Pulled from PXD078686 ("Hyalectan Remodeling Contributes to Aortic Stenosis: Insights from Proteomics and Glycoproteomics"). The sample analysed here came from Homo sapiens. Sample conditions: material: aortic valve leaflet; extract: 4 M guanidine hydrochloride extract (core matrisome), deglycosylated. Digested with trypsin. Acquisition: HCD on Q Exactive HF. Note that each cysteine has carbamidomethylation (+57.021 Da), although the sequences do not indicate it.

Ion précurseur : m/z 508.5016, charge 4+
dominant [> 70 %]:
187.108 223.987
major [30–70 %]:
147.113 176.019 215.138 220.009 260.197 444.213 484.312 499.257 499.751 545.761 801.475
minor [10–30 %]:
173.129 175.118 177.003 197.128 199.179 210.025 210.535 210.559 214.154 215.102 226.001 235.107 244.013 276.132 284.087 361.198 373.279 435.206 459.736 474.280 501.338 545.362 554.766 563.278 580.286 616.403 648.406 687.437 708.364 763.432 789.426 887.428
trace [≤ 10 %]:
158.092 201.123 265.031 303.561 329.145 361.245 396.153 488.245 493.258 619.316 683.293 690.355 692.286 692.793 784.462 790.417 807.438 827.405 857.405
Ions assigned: {"y1": 147.113, "a2": 215.138, "y2": 260.197, "y3": 373.279, "b8-H2O++": 459.736, "y4-NH3": 484.312, "b9-H2O++": 488.245, "y4": 501.338, "b10-H2O++": 545.761, "b10++": 554.766, "b5-H2O": 619.316, "y5": 648.406, "b12-H2O++": 683.293, "b6-H2O": 690.355, "b12++": 692.286, "b12++ iso1": 692.793, "b6": 708.364, "y6": 763.432, "b7-H2O": 789.426, "b7-NH3": 790.417, "b7": 807.438}
Putative IDs:
1. Q(deam)LKEHAVEGDCDFQLLK (0.95)
Calculated mass: 2029.9779 Da
Error: -0.3 ppm
Intensity explained: 31%
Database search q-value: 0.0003
Source protein: Alpha-2-HS-glycoprotein (AHSG, P02765)
Protein's organism: Homo sapiens
Stretches of unproven order: Q1-A6, E8-D10